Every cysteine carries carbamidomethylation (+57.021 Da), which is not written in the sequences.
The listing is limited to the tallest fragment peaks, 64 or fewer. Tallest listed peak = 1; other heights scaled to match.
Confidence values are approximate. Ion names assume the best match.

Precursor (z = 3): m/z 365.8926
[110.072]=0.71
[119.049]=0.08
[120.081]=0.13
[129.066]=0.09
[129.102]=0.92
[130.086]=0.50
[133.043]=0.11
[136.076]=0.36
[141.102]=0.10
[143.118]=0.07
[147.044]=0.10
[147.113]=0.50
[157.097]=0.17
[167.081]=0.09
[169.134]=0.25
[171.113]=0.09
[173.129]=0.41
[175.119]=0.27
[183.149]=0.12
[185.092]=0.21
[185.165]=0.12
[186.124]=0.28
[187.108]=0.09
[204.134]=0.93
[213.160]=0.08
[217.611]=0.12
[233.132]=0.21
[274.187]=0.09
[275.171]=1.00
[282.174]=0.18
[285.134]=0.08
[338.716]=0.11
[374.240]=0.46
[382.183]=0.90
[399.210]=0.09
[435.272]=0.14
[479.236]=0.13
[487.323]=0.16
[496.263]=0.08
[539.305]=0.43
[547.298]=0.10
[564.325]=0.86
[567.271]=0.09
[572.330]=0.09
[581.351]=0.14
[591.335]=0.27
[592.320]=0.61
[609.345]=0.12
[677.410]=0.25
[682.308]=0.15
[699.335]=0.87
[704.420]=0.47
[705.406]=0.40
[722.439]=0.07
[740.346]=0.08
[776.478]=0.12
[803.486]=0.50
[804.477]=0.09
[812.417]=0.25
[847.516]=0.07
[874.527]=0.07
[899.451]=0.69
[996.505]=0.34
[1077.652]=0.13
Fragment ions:
  147.113 y1 +K
  204.134 y2 +G
  275.171 y3 +A
  374.240 y4 +V
  487.323 y5 +L
  399.210 b3 +QNR
  496.263 b4 +P
  609.345 b5 +I
  129.102 y1-H2O
  130.086 y1-NH3
  186.124 y2-H2O
  187.108 y2-NH3
  382.183 b3-NH3
  479.236 b4-NH3
  591.335 b5-H2O
  592.320 b5-NH3
  704.420 b6-H2O
  705.406 b6-NH3
  803.486 b7-H2O
  804.477 b7-NH3
  874.527 b8-H2O
  581.351 a5
  129.066 int AG
  143.118 int VA-CO
  171.113 int VA
  185.165 int LV-CO
  213.160 int LV
Interpretation: QNRPILVAGK [near certain, 99%]
Elemental formula: C48H86N16O13
Intensity explained: 51%
Bond coverage: 7 of 9
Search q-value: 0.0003
Organism: Spodoptera frugiperda
Neutral mass: 1094.656 Da
Stretches of unproven order: Q1-R3

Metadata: The study covers Spodoptera frugiperda and Trichoplusia ni. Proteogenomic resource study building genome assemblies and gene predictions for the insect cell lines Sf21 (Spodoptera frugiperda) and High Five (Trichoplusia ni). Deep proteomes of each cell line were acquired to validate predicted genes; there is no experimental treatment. Sample details: strain: Sf21; material: cells; extract: tryptic peptides, high pH reversed-phase prefractionated; method: MaxQuant Andromeda peak list, HCD FTMS. The protein sample was treated with trypsin for digestion. Charge deconvolution was applied to those fragments whose charge was readable.